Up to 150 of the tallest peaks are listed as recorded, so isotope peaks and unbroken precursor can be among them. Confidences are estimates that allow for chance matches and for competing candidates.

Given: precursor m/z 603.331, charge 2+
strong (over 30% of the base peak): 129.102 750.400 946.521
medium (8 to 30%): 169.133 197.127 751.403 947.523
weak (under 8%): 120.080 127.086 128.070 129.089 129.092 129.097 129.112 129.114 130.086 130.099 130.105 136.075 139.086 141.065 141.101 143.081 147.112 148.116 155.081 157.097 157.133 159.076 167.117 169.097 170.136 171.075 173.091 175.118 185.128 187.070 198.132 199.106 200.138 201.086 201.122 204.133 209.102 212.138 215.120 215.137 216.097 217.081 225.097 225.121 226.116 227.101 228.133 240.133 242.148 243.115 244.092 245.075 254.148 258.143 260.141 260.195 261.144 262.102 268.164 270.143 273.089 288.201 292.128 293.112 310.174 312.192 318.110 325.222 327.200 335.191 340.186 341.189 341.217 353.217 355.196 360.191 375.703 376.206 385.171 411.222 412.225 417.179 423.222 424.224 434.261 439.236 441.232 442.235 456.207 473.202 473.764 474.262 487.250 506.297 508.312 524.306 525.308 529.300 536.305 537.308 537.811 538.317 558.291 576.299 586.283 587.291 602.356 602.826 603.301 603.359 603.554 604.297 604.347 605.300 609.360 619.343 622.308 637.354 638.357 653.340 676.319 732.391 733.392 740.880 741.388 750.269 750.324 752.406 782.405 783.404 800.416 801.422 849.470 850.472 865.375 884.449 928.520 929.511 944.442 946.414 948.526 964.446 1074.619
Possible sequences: {"MKPVPELTYK": "99%"}
Mods: none
Chemical formula: C56H92N12O15S
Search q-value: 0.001
Protein: Titin (Ttn, A2ASS6)
Position in protein: 15132-15141
Taxon: Mus musculus
Measured neutral mass: 1204.647 Da
Residues whose order the peaks leave open: P5-E6
Interpreted peaks: 147.112 (y1), 310.174 (y2), 411.222 (y3), 524.306 (y4), 750.400 (y6), 375.703 (y6++), 849.470 (y7), 946.521 (y8), 473.764 (y8++), 1074.619 (y9), 537.811 (y9++), 260.141 (b2), 129.102 (y1-H2O), 130.086 (y1-NH3), 506.297 (y4-H2O), 732.391 (y6-H2O), 529.300 (y9-NH3++), 243.115 (b2-NH3), 439.236 (b4-NH3), 169.133 (internal PV-CO), 197.127 (internal PV), 199.106 (internal PE-CO), 215.137 (internal LT), 227.101 (internal PE), 325.222 (internal KPV), 340.186 (internal PEL), 423.222 (internal PVPE), 441.232 (internal PELT), 536.305 (internal PVPEL), 604.297 (internal PELTY), 637.354 (internal PVPELT), 136.075 (immonium Y), 148.116 (y1 isotope), 170.136 (internal PV-CO isotope), 198.132 (internal PV isotope), 261.144 (b2 isotope), 341.189 (internal PEL isotope), 376.206 (y6++ isotope), 412.225 (y3 isotope), 424.224 (internal PVPE isotope), 442.235 (internal PELT isotope), 474.262 (y8++ isotope), 525.308 (y4 isotope), 537.308 (internal PVPEL isotope), 538.317 (y9++ isotope), 605.300 (internal PELTY isotope), 638.357 (internal PVPELT isotope), 733.392 (y6-H2O isotope), 751.403 (y6 isotope), 752.406 (y6 2nd isotope), 850.472 (y7 isotope), 947.523 (y8 isotope), 948.526 (y8 2nd isotope)

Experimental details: Origin (species): Mus musculus. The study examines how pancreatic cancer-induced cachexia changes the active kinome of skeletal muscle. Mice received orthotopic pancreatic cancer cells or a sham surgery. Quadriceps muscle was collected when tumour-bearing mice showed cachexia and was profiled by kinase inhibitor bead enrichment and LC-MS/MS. The sample: strain: C57BL/6J; material: quadriceps muscle; extract: multiplexed kinase inhibitor bead enrichment. Enzymatic digestion was performed using trypsin. The peptide ions were fragmented by HCD; the mass spectrometer was Q Exactive HF.